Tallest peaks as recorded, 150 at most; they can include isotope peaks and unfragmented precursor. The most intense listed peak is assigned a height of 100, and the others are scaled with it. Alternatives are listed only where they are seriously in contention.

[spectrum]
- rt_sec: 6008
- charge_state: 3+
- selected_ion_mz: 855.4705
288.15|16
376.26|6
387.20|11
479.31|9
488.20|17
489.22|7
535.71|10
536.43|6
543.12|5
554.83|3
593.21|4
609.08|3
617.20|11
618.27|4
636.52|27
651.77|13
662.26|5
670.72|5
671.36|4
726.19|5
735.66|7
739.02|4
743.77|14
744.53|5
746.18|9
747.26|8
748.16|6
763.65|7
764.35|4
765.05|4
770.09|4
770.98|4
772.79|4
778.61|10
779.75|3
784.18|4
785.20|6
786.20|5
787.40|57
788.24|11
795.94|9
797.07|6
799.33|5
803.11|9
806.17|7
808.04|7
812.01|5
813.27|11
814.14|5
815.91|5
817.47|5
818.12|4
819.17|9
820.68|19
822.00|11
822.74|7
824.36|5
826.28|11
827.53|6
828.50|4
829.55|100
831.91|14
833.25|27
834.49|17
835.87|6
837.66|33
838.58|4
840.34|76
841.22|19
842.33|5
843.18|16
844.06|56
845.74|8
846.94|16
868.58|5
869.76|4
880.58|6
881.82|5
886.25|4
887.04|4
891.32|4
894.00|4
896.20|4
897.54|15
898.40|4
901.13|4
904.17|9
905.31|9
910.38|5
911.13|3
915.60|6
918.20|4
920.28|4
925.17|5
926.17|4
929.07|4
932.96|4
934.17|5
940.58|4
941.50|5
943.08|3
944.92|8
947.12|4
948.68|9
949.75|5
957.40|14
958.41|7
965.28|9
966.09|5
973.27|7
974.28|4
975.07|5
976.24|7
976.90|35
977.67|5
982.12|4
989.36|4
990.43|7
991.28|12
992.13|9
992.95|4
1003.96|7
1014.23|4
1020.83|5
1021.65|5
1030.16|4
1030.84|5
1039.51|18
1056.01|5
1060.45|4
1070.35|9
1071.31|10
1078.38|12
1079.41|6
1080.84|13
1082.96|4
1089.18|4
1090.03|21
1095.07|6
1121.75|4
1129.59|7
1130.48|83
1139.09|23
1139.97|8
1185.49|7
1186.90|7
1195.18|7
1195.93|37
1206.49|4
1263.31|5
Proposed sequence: (+229.16)-SILTSLLLNSSQSSASEETVLR 90%
Calculated monoisotopic mass: 2563.3908 Da
Mass error: -0.4 ppm
Explained intensity: 22%
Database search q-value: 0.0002
Protein: Transcription intermediary factor 1-alpha (Trim24, Q64127)
Residues: 759-780
Neutral mass: 2563.390 Da
Residues the ladder does not order: S1-L3, T4-L7, N9-S11
What each peak is: 787.40 b13++, 1195.93 b21++, 833.25 y7, 1139.09 b20++, 488.20 y4, 288.15 y2, 743.77 b12++, 957.40 b7, 1078.38 y10, 991.28 y9, 822.00 b14-H2O++, 387.20 y3, 617.20 y5, 826.28 b6-H2O, 992.13 y9 M+1, 904.17 y8, 1070.35 b8, 746.18 y6, 958.41 b7 M+1, 489.22 y4 M+1, 1079.41 y10 M+1, 543.12 b3, 618.27 y5 M+1, 1206.49 y11

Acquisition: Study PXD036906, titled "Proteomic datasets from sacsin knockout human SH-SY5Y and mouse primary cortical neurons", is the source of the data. Organism of origin: Mus musculus. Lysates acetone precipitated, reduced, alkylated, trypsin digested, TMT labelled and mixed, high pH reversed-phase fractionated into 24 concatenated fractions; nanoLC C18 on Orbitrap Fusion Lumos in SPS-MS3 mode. Digestion: trypsin. Fragmentation: CID. Expect fragment mass errors of up to 0.5 m/z.